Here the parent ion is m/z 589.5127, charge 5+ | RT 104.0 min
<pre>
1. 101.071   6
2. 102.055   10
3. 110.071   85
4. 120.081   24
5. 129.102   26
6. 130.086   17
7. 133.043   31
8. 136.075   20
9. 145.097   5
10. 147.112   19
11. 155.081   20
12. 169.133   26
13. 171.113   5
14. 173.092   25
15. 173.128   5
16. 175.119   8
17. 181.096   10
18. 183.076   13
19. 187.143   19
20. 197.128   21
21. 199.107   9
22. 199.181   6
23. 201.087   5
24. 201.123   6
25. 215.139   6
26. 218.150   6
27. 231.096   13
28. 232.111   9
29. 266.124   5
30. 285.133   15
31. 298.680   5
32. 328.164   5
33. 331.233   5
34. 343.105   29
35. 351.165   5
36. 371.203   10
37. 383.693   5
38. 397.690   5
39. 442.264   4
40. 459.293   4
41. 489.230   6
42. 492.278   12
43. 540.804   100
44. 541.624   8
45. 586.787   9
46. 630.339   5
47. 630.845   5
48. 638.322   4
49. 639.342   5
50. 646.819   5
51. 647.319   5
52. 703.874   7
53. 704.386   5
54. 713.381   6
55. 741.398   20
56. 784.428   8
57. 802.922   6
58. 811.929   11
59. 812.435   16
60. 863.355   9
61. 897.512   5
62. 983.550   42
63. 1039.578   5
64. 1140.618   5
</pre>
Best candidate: EAC(cam)VFHHLITLPTFHTAALSTHQLAK - 90%
PTMs: carbamidomethylation on C3 | Theoretical neutral mass: 2942.5225 Da | Precursor mass error: +1.6 ppm | Cleavages seen: 12 of 25 | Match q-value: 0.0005 | Precursor neutral mass: 2942.527 Da
Fragment assignments: 147.112 y1; 218.150 y2; 331.233 y3; 459.293 y4; 298.680 y5(2+); 784.428 y7; 897.512 y8; 1039.578 y10; 1140.618 y11; 639.342 y12(2+); 811.929 y15(2+); 541.624 y15(3+); 201.087 b2; 129.102 y1-H2O; 130.086 y1-NH3; 201.123 y2-NH3; 442.264 y4-NH3; 630.339 y12-H2O(2+); 630.845 y12-NH3(2+); 703.874 y13-H2O(2+); 704.386 y13-NH3(2+); 802.922 y15-H2O(2+); 183.076 b2-H2O; 343.105 b3-H2O; 863.355 b7-H2O; 102.055 a1; 173.092 a2; 101.071 imm. Q; 110.071 imm. H; 120.081 imm. F; 133.043 imm. C(cam); 812.435 y15(2+) M+1

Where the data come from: The proteins had been digested by trypsin. Acquisition details: instrument Q Exactive, fragmentation HCD.